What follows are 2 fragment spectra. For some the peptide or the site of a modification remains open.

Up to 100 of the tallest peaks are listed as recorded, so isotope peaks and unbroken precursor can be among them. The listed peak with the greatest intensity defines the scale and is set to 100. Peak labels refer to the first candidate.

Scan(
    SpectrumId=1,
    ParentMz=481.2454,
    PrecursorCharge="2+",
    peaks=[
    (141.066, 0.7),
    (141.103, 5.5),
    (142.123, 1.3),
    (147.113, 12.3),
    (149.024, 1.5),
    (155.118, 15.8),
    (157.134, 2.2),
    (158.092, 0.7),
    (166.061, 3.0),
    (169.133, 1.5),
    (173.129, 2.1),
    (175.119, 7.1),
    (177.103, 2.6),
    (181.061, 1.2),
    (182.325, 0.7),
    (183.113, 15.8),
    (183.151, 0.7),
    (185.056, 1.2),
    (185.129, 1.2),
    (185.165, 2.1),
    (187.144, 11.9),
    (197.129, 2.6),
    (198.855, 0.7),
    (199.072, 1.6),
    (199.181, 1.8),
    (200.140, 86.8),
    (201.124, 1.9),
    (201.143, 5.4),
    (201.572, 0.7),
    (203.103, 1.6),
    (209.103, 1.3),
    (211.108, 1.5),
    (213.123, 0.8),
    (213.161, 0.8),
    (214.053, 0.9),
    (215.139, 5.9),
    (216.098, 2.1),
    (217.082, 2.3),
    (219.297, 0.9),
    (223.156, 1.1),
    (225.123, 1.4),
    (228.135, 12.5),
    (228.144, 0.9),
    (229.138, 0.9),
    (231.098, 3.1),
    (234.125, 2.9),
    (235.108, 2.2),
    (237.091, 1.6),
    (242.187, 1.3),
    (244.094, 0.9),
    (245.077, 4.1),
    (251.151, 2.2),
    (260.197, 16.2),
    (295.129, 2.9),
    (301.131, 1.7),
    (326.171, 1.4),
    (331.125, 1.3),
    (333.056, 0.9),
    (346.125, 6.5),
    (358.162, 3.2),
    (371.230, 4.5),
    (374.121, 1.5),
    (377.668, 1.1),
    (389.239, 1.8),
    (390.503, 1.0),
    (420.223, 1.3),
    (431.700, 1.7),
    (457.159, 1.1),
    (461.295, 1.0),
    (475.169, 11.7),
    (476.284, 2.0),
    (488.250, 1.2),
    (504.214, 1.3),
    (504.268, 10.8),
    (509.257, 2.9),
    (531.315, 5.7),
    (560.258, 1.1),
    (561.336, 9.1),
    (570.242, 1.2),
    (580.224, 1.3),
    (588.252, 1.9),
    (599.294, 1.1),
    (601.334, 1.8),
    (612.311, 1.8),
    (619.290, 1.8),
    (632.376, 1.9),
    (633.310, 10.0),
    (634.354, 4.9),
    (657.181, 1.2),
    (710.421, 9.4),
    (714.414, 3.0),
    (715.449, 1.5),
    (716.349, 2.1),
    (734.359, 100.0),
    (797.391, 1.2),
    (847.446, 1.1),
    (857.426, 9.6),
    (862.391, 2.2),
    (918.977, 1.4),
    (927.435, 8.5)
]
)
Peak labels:
147.113: y1
389.239: y3
734.359: y6
847.446: y7
228.135: b2
371.230: y3-H2O
716.349: y6-H2O
211.108: b2-NH3
200.140: a2
199.072: int ES-H2O
217.082: int ES
346.125: int ESE
201.143: a2 isotope
229.138: b2 isotope
First choice: NLESELEK 35% or NLESEIEK 35% or NLESEELK 5%

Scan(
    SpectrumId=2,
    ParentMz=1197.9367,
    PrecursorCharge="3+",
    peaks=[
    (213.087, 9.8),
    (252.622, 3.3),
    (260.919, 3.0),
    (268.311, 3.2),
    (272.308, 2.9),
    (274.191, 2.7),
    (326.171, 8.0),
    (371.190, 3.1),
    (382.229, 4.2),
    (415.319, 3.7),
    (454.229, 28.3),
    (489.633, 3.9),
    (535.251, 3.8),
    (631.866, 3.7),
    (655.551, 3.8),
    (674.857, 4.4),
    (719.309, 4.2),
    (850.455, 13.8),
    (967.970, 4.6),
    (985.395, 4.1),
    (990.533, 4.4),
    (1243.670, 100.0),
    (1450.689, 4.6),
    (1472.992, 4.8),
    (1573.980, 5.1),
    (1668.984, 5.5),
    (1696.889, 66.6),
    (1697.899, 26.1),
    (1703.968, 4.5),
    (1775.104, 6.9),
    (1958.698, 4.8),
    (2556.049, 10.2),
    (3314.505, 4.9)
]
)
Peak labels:
990.533: y9
1243.670: y12
1696.889: y16
371.190: b3
213.087: int PD
326.171: int PDL
454.229: int PDLQ
1697.899: y16 isotope
First choice: ELQAQEALQNGQLSGGDGVPDLQPGVLASQAMIEK 60%

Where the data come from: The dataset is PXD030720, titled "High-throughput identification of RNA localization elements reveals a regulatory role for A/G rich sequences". Origin (species): Mus musculus. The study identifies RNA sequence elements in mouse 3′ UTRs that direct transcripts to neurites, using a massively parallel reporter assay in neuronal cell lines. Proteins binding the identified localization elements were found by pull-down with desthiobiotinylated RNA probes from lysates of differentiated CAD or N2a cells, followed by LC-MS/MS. Peptides were generated by digestion with trypsin. Run on Q Exactive HF. Multiply charged fragments may be listed at their singly charged m/z, since the data were charge-deconvoluted.